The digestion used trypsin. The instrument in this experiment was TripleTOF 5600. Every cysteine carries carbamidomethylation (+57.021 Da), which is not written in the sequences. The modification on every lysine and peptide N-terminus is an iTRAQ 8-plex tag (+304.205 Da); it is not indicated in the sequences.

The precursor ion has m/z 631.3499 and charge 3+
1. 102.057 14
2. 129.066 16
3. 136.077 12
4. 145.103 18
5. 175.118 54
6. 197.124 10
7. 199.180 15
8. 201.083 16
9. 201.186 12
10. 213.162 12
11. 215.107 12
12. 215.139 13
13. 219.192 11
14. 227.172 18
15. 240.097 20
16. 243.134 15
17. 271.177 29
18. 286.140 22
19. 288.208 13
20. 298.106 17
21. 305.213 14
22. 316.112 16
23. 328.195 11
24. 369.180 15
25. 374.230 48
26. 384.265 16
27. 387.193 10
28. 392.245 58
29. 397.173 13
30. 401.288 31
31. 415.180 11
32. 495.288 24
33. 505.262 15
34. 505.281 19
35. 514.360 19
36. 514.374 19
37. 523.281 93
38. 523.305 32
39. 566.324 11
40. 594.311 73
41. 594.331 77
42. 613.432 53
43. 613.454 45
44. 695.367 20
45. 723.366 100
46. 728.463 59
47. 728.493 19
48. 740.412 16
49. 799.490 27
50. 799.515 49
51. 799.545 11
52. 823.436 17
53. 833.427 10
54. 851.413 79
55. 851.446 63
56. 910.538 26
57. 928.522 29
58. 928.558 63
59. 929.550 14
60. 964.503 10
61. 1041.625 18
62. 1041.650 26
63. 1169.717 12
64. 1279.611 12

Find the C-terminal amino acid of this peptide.
R (arginine).

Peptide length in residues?
The peptide has 14 residues.

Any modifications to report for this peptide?
No modification to report.

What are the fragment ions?
175.118: y1
213.162: internal VI
215.139: internal IE-CO
243.134: internal IE
271.177: y2-NH3
286.140: internal ADV
288.208: y2
305.213: intact tag
316.112: internal EAD
384.265: y3-NH3
392.245: b1
401.288: y3
415.180: internal EADV
495.288: a2
505.281: b2-H2O
514.374: y4
523.281: b2
566.324: a3
594.331: b3
613.432: y5
695.367: a4
723.366: b4
728.463: y6
799.515: y7
833.427: b5-H2O
851.413: b5
910.538: y8-H2O
928.558: y8
964.503: b6
1041.625: y9
1279.611: b9

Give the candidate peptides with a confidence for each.
SMAEQIEADVILLR (0.99)

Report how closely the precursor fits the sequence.
That is an error of -6.0 ppm, since the calculated m/z is 631.3537.

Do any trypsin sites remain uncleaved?
Missed cleavages: none.

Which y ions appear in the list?
y1, y2, y3, y4, y5, y6, y7, y8 and y9.

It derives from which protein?
GTP-binding protein 1 (TP53RK, A0ABI7YKC2), residues 213 to 226.